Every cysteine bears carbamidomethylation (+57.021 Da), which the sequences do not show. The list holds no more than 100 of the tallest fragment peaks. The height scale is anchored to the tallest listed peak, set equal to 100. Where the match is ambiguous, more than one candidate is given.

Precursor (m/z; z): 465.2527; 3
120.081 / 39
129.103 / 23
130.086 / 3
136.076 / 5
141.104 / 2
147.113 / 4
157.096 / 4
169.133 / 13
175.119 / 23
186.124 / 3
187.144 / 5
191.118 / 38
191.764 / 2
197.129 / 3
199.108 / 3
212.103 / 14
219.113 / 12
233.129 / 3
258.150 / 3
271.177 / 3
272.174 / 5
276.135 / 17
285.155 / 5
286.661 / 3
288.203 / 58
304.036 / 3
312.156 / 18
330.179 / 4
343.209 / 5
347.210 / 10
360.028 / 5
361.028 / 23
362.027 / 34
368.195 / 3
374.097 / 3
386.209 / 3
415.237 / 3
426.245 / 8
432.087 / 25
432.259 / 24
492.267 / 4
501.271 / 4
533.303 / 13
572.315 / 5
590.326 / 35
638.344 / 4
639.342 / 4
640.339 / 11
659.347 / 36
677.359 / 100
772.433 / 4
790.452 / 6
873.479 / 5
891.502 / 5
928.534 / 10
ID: AFGVQTLSGTGSLR (very high, 99%)
Theoretical neutral mass: 1392.7361 Da
Precursor error: +0.1 ppm
Matched intensity: 66%
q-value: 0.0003
Order taken from the database: A1-F2, V4-Q5, G11-S12
Assigned peaks: 120.08 Imm-F | 129.10 int. GV-CO | 157.10 int. GV | 175.12 y1 | 191.12 a2 | 219.11 b2 | 258.15 y5-H2O++ | 271.18 y2-NH3 | 276.14 b3 | 285.16 int. GVQ | 286.66 y6-H2O++ | 288.20 y2 | 330.18 y7-H2O++ | 415.24 y4-NH3 | 432.26 y4 | 501.27 y10-H2O++ | 533.30 y5 | 572.32 y6-H2O | 590.33 y6 | 659.35 y7-H2O | 677.36 y7 | 772.43 y8-H2O | 790.45 y8 | 873.48 y9-H2O | 891.50 y9

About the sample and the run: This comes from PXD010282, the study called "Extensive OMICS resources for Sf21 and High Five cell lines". Species in the dataset: Spodoptera frugiperda and Trichoplusia ni. Conditions of this sample: strain: High Five; material: cells; extract: tryptic peptides, high pH reversed-phase prefractionated; method: MaxQuant Andromeda peak list, HCD FTMS. The protease used was trypsin. The software merged each recognised isotope cluster into one peak at charge 1.